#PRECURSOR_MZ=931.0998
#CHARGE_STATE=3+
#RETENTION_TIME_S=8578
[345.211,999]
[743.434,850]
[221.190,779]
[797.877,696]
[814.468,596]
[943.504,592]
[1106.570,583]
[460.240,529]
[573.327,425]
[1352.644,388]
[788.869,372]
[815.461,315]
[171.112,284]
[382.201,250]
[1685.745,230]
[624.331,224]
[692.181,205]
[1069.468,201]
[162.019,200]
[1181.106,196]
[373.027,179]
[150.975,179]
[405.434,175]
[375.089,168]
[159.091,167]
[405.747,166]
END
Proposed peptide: GVSWGFNAATGEYVDMYEAGIIDPTK - very likely, 90%
Modifications: none; Monoisotopic mass: 2790.2847 Da; Precursor error: -2.6 ppm; Share of listed intensity explained: 57%; Backbone bonds with an ion: 8 of 25; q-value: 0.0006; Taxon: Aquifex aeolicus
Assigned peaks:
345.211 → y3
460.240 → y4
573.327 → y5
743.434 → y7
814.468 → y8
943.504 → y9
1106.570 → y10
1352.644 → y12
1685.745 → b16
171.112 → int(GI)
159.091 → Imm-W

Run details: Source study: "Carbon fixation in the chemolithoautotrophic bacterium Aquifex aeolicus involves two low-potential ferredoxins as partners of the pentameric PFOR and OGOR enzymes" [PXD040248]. This one is from Aquifex aeolicus. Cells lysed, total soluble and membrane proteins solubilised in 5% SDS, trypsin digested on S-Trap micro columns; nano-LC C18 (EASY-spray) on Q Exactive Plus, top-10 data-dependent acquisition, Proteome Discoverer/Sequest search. Sample conditions: strain: VF5; material: cells; medium: SME mineral medium with thiosulfate under H2/CO2; time: late exponential phase; extract: total protein extract (5% SDS), S-Trap digestion. The digesting enzyme was trypsin. For these spectra the fragmentation method was HCD.